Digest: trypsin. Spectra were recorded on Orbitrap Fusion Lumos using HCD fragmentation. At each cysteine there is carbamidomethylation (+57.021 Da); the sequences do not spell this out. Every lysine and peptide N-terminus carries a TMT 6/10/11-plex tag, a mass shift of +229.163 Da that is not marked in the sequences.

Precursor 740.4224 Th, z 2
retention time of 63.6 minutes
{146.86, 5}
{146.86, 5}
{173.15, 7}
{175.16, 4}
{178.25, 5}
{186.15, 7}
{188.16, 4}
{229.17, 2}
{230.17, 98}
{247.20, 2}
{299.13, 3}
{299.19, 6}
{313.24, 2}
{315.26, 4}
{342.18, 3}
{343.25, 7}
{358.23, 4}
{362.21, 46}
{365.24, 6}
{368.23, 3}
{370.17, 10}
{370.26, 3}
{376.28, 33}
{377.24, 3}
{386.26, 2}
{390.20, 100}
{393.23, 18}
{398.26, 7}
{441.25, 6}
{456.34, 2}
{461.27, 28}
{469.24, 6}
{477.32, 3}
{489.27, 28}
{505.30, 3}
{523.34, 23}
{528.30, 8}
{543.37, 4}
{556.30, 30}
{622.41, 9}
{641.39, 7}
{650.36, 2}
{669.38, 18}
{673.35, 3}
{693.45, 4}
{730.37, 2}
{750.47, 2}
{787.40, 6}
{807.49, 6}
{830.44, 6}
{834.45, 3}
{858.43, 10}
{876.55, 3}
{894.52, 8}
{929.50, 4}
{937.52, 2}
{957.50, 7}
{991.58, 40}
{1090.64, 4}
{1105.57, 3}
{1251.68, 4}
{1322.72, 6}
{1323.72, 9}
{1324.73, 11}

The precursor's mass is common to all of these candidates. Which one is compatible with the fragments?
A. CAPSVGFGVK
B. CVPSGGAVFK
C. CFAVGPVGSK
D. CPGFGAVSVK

Answer: B

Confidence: firm, 99%
Annotation: [(376.28, "y1"), (523.34, "y2"), (622.41, "y3"), (693.45, "y4"), (750.47, "y5"), (807.49, "y6"), (894.52, "y7"), (991.58, "y8"), (1090.64, "y9"), (390.20, "b1"), (489.27, "b2"), (673.35, "b4"), (730.37, "b5"), (787.40, "b6"), (858.43, "b7"), (957.50, "b8"), (362.21, "a1"), (461.27, "a2"), (830.44, "a7"), (929.50, "a8"), (299.13, "internal PSGG"), (370.17, "internal PSGGA"), (469.24, "internal PSGGAV"), (230.17, "tag ion")]